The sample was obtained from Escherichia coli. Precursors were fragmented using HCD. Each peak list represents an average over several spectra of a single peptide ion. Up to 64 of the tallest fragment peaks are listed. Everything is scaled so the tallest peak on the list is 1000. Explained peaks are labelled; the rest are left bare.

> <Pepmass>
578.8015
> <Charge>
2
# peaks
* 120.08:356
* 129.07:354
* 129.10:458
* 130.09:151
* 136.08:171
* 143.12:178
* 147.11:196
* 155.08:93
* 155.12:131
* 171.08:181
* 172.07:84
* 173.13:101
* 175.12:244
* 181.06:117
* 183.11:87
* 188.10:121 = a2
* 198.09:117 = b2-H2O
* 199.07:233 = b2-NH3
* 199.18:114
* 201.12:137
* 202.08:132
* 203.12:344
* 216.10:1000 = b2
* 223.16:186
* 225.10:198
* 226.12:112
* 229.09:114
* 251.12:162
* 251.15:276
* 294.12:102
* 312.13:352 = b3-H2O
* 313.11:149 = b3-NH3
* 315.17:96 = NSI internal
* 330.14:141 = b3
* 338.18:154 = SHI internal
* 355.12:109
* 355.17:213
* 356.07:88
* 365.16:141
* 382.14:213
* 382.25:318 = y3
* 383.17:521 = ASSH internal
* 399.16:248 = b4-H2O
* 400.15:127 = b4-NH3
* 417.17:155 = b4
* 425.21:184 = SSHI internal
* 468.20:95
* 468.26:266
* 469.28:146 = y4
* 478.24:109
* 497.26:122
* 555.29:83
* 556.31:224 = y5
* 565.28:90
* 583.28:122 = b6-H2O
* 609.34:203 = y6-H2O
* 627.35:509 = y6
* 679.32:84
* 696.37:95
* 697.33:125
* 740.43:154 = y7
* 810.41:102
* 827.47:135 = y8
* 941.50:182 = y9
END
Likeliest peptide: TNNSIASSHIL (confidence 0.99)
Chemical formula: C48H81N15O18 | Calculated mass: 1155.5884 Da | Share of listed intensity explained: 45% | Cleavages seen: 7 of 10 | Taxon: Escherichia coli